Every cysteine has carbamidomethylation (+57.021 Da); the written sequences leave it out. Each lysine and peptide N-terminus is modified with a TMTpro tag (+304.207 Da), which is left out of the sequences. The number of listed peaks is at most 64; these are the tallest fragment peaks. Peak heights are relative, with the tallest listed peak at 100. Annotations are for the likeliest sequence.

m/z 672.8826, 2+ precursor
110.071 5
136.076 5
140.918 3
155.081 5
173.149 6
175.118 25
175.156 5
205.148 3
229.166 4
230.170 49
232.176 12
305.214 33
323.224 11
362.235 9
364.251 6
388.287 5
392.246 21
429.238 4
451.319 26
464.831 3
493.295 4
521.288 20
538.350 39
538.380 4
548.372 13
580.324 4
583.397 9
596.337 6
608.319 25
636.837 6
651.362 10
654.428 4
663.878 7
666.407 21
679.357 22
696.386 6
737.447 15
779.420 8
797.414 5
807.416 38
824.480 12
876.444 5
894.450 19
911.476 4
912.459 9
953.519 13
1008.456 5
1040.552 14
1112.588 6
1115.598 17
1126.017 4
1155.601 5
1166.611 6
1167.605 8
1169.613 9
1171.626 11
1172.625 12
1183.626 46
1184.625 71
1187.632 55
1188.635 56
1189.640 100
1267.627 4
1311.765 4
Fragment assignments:
- 451.319: y1
- 538.350: y2
- 666.407: y3
- 737.447: y4
- 824.480: y5
- 953.519: y6
- 392.246: b1
- 521.288: b2
- 608.319: b3
- 679.357: b4
- 807.416: b5
- 894.450: b6
- 876.444: b6-18
- 364.251: a1
- 493.295: a2
- 580.324: a3
- 651.362: a4
- 779.420: a5
- 663.878: parent-18^2
- 305.214: intact tag
Ranking:
#1 SESAQSK: 99%
Modified residues: only the fixed ones
Elemental formula: C44[13C]14H99N11[15N]4O20
Monoisotopic mass: 1343.7542 Da
Precursor error: -2.6 ppm
Matched intensity: 35%
Cleavages seen: 6 of 6
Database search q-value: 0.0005

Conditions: Species: Homo sapiens. Protein cleavage by trypsin. MS instrument: Orbitrap Exploris 480 | fragmentation: HCD.